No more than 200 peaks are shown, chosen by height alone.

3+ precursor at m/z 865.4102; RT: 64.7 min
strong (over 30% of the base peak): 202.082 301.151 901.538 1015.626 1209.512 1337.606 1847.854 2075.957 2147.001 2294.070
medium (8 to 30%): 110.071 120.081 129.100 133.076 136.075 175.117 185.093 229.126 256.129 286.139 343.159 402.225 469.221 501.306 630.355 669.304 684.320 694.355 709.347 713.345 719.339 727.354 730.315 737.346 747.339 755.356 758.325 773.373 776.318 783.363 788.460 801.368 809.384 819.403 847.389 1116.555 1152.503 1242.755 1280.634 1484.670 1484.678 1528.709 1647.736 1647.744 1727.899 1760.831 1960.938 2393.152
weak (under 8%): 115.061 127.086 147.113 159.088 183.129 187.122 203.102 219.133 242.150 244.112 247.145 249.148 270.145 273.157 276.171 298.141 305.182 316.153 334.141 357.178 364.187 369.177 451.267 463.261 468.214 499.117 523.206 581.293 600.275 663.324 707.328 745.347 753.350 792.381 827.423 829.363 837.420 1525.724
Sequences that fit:
* SNVFADLSLYFKGNNDDNEYLR | high
Molecular formula: C115H168N30O39
Calculated mass: 2593.2085 Da
Precursor mass error: +0.1 ppm
Cleavages seen: 16 of 21
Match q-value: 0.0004
Stretches of unproven order: S1-N2, N14-D16, N18-E19, Y20-L21
Marked peaks:
ion	m/z
imm. F	120.081
imm. Y	136.075
y1	175.117
b2	202.082
int VF	247.145
a3	273.157
int FK	276.171
int DLS-H2O	298.141
b3	301.151
int DLS	316.153
int FAD	334.141
int SLY	364.187
y3	451.267
y11++	669.304
y5	694.355
y6	809.384
y9	1152.503
y10	1209.512
y11	1337.606
y12	1484.678
y13	1647.736
y14	1760.831
y15	1847.854
y16	1960.938
y17	2075.957
y18	2147.001
y19	2294.070
y20	2393.152
Apparently also in the isolation window: DIGAENLIISSLPVGTK (2+), giving y1 147.113, b3 286.139, y3 305.182, b4 357.178, y5 501.306, b7 713.345, y9 901.538

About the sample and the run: Protease: trypsin.